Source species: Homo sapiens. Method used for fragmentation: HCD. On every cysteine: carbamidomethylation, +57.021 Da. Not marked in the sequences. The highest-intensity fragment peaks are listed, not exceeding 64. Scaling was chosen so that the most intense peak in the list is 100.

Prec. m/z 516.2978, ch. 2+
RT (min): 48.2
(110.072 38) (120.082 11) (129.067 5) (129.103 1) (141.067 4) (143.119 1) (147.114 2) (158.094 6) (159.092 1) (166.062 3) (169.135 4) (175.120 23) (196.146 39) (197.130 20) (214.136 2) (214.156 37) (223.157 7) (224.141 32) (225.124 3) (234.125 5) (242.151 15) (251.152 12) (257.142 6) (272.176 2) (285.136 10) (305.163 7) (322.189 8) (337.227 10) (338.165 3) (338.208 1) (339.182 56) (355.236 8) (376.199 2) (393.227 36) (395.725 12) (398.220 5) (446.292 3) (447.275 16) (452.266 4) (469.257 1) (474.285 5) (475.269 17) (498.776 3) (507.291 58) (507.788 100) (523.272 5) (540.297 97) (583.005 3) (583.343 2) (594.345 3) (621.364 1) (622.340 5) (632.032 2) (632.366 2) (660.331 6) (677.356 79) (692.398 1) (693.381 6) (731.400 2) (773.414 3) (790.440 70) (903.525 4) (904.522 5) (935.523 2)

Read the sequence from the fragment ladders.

Precursor neutral mass is 1030.581 Da (m/z 516.2978, charge state 2+).

Series: y; read from: C-terminus; start: water plus a proton (19.018):
y1 175.120: +156.102 = R
y2 322.189: +147.069 = F
y3 393.227: +71.038 = A
y4 540.297: +147.070 = F
y5 677.356: +137.059 = H
y6 790.440: +113.084 = L/I
y7 903.525: +113.085 = L/I
Step from the last y ion to MH+: 128.06 = Q

b ions: N-terminus first, starting mass one proton (1.007):
b2 242.151: +241.144 = a mass that would fit L/I + Q
b3 355.236: +113.085 = L/I

Answer: the peptide is QLLHFAFR, with calculated mass 1030.571 Da. The ladders do not distinguish L from I.

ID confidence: very strong
What each peak is: {"175.120": "y_1", "322.189": "y_2", "393.227": "y_3", "540.297": "y_4", "677.356": "y_5", "339.182": "y_5^2", "790.440": "y_6", "395.725": "y_6^2", "903.525": "y_7", "452.266": "y_7^2", "242.151": "b_2", "355.236": "b_3", "158.094": "y_1-NH3", "305.163": "y_2-NH3", "376.199": "y_3-NH3", "523.272": "y_4-NH3", "660.331": "y_5-NH3", "773.414": "y_6-NH3", "224.141": "b_2-H2O", "225.124": "b_2-NH3", "337.227": "b_3-H2O", "338.208": "b_3-NH3", "474.285": "b_4-H2O", "475.269": "b_4-NH3", "622.340": "b_5-NH3", "692.398": "b_6-H2O", "693.381": "b_6-NH3", "214.156": "a_2", "507.291": "parent-H2O^2", "507.788": "parent-NH3^2", "223.157": "internal LH-CO", "251.152": "internal LH", "257.142": "internal HF-CO", "285.136": "internal HF", "398.220": "internal LHF", "469.257": "internal LHFA", "110.072": "H immonium", "120.082": "F immonium", "904.522": "y_7 isotope"}